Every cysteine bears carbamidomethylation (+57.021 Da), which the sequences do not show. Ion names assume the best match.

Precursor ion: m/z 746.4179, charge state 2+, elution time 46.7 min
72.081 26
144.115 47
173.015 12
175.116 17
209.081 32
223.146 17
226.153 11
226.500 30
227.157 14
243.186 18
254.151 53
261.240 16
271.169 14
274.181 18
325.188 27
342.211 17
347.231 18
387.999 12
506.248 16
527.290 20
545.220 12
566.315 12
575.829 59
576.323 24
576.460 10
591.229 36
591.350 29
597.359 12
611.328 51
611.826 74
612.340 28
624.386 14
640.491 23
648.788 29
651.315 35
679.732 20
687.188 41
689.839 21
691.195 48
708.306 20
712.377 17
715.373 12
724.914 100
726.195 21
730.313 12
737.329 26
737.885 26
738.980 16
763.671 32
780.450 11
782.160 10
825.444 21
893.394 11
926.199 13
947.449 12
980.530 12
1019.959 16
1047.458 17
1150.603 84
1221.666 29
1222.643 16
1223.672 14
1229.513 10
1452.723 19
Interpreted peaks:
- 175.12: y1 +R
- 274.18: y2 +V
- 712.38: y6
- 825.44: y7 +I
- 527.29: y9²⁺ +EV
- 1150.60: y10 +P
- 1221.67: y11 +A
- 611.33: y11²⁺
- 271.17: b2 +K(carb)V
- 342.21: b3 +A
- 780.45: b7
- 980.53: b9 +AE
- 254.15: b2-NH3
- 325.19: b3-NH3
- 144.12: a1
- 243.19: a2
- 737.89: parent-NH3²⁺
- 72.08: imm. V
- 611.83: y11²⁺ 13C
Rank 1: K(carb)VAPEVIAEHTVR
Match confidence: probable
Also possible: none in contention
Modified residues: carbamylation on K1
Matched intensity: 37%
Backbone bonds with an ion: 8 of 12
Protein: Fructose-bisphosphate aldolase (L484_013807, W9R450)
Precursor neutral mass: 1490.821 Da

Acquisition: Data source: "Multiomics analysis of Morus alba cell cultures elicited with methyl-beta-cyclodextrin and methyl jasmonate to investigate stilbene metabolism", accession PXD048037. The sample derives from Morus alba. Conditions of this sample: material: suspension culture cells; extract: total protein, phenol extraction, tryptic digest. Digestion: trypsin. Data were collected with CID fragmentation on 6550 iFunnel Q-TOF LC/MS.